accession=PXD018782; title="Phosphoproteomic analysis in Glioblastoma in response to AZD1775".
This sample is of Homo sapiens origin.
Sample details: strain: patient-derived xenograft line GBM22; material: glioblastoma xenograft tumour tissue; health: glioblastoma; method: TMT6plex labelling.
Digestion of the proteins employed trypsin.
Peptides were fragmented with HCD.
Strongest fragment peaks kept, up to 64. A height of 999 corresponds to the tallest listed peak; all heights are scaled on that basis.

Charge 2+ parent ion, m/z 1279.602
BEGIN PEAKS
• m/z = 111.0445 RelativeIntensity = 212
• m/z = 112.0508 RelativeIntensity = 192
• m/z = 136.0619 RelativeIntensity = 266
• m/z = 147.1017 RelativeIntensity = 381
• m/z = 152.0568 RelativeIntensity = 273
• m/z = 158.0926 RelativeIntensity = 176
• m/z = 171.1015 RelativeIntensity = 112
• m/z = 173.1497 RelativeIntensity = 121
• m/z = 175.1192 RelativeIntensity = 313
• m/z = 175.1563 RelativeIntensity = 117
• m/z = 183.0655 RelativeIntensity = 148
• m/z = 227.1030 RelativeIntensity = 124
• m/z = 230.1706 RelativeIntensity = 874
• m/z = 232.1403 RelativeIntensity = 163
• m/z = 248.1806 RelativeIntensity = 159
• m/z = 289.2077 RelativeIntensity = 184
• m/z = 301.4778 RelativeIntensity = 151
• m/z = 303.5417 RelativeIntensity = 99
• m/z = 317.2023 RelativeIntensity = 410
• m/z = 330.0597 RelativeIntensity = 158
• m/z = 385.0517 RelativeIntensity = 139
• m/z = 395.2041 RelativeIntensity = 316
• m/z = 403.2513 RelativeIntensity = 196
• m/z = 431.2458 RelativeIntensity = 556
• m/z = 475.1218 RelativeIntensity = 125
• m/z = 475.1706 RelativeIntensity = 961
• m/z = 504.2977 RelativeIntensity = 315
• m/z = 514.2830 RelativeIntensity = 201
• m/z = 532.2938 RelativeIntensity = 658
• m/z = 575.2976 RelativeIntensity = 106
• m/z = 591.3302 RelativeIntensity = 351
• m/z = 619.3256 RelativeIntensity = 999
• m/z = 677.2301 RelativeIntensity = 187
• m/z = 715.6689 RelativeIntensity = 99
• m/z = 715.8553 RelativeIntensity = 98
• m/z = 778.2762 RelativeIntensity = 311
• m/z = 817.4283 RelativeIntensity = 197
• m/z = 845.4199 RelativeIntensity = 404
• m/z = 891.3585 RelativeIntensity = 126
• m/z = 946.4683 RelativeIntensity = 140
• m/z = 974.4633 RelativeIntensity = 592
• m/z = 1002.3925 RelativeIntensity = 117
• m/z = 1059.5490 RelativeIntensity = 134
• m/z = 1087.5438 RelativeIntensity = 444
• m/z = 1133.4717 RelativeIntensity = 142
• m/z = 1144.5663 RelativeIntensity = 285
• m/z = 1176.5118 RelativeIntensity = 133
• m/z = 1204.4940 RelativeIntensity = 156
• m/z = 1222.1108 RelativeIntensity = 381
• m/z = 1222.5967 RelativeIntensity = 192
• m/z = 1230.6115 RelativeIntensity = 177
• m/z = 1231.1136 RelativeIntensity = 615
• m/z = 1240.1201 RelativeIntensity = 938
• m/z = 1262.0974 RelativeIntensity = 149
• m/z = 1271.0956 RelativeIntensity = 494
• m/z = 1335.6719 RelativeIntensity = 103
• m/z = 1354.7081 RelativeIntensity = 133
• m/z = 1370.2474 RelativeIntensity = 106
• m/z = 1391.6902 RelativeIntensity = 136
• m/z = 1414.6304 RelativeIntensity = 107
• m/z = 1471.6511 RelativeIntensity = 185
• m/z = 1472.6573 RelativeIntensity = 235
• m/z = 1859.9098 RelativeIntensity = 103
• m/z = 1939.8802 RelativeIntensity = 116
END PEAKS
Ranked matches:
#1 (+229.16)-SNTSPEELGPLANQLTSDY(+79.97)GR (confidence 0.99)
Formula: C102[13C]4H170N28[15N]O42P
Share of listed intensity explained: 65%
Bond coverage: 16 of 20
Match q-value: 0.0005
Protein match: Talin-1 (TLN1, Q9Y490)
Position in protein: 1875-1895
Species: Homo sapiens
Marked peaks: y1-NH3 = 158.0926 | y1 = 175.1192 | int(PE) = 227.1030 | whole tag = 230.1706 | y2 = 232.1403 | a1 = 289.2077 | b1 = 317.2023 | a2 = 403.2513 | b2 = 431.2458 | y3 = 475.1706 | a3 = 504.2977 | b3-H2O = 514.2830 | b3 = 532.2938 | a4 = 591.3302 | b4 = 619.3256 | y5 = 677.2301 | y6 = 778.2762 | a6 = 817.4283 | b6 = 845.4199 | y7 = 891.3585 | a7 = 946.4683 | b7 = 974.4633 | y8-NH3 = 1002.3925 | a8 = 1059.5490 | b8 = 1087.5438 | y9 = 1133.4717 | b9 = 1144.5663 | y10 = 1204.4940 | precursor-H3PO4++ = 1230.6115 | precursor-NH3++ = 1271.0956 | b11 = 1354.7081 | y12 = 1414.6304 | y13 = 1471.6511 | y13 iso1 = 1472.6573 | y17 = 1939.8802